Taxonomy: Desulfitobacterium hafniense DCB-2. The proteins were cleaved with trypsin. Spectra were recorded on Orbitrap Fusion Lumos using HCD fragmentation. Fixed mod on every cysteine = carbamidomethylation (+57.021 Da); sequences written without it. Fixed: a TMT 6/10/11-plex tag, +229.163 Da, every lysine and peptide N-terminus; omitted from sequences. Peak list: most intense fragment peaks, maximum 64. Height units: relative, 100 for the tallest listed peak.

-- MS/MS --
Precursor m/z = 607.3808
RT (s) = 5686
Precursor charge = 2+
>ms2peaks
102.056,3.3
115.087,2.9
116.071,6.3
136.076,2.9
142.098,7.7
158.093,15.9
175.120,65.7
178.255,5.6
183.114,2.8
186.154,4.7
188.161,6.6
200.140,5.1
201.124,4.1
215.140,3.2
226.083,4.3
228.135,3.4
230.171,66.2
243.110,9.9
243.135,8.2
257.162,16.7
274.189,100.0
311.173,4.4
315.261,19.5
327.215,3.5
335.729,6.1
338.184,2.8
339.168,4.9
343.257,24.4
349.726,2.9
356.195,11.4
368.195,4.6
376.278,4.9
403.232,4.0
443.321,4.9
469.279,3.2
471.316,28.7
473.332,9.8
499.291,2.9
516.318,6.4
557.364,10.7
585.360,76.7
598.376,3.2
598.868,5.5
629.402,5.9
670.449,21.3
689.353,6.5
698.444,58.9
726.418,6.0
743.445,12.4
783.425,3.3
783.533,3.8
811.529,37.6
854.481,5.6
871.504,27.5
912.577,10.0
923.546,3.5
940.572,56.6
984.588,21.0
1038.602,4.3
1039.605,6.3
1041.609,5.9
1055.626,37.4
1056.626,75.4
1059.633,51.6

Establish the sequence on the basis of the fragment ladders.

Precursor m/z 607.3808, charge 2+, neutral mass 1212.747 Da.

The y ladder begins at 19.018 (water plus a proton) and is read from the C-terminus:
y1 175.120: +156.102 = R
y2 274.189: +99.069 = V
y3 403.232: +129.043 = E
y4 516.318: +113.086 = L/I
y5 629.402: +113.084 = L/I
y6 743.445: +114.043 = N
y7 871.504: +128.059 = Q
MH+ - last y ion: 342.25 = L/I with the terminal +229.16

b ions read from the N-terminal end; the starting point is a proton (1.007):
b1 343.257: +342.250 = L/I with the terminal +229.16
b2 471.316: +128.059 = Q
b3 585.360: +114.044 = N
b4 698.444: +113.084 = L/I
b5 811.529: +113.085 = L/I
b6 940.572: +129.043 = E
Spacing between the final b ion and MH+ minus water: 255.17 = perhaps R + V (order unknown)

The matching peptide is LQNILEVR; 1212.739 Da is its calculated mass. Telling L from I takes more than these masses.

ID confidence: secure, 99%
Assigned peaks: 102.056 [Imm-E], 158.093 [y1-NH3], 175.120 [y1], 200.140 [NI-CO internal], 215.140 [LE-CO internal], 228.135 [NI internal], 230.171 [cleaved tag], 243.110 [QN internal], 243.135 [LE internal], 257.162 [y2-NH3], 274.189 [y2], 315.261 [a1], 343.257 [b1], 356.195 [QNI internal], 403.232 [y3], 443.321 [a2], 469.279 [QNIL internal], 471.316 [b2], 499.291 [y4-NH3], 516.318 [y4], 557.364 [a3], 585.360 [b3], 598.376 [parent-H2O 2+], 598.868 [parent-NH3 2+], 629.402 [y5], 670.449 [a4], 698.444 [b4], 726.418 [y6-NH3], 743.445 [y6], 783.533 [a5], 811.529 [b5], 854.481 [y7-NH3], 871.504 [y7], 912.577 [a6], 923.546 [b6-NH3], 940.572 [b6]